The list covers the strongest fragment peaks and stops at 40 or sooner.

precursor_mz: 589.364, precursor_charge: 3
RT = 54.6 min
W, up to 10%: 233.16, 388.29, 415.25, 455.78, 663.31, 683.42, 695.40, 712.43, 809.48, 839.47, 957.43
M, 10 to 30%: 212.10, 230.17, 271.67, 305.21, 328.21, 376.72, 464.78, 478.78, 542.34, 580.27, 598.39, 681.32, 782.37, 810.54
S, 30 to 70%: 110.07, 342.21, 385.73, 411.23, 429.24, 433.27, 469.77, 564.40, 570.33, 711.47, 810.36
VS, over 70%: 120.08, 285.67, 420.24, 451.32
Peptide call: [TMTpro]-QHLSSVVFIK[TMTpro]
Probability correct: 0.99
Also possible: -
Modified residues: a TMTpro tag on the N-terminus and a TMTpro tag on K10 | Calculated monoisotopic mass: 1765.0747 Da | Explained intensity: 74% | Bond coverage: 9 of 9 | Organism: Homo sapiens | Order taken from the database: none
Identified fragments: Imm-H at 110.07; Imm-F at 120.08; b2^2 at 285.67; whole tag at 305.21; b3^2 at 342.21; b4-H2O^2 at 376.72; b4^2 at 385.73; b5-H2O^2 at 420.24; b5^2 at 429.24; b1 at 433.27; y1 at 451.32; b6-H2O^2 at 469.77; b6^2 at 478.78; y7^2 at 542.34; y2 at 564.40; b2 at 570.33; b3 at 683.42; y3 at 711.47; y4 at 810.54; b5-H2O at 839.47

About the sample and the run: organism=Homo sapiens. Sample conditions: material: cells. The peptides result from digestion with trypsin. The fragmentation method was HCD.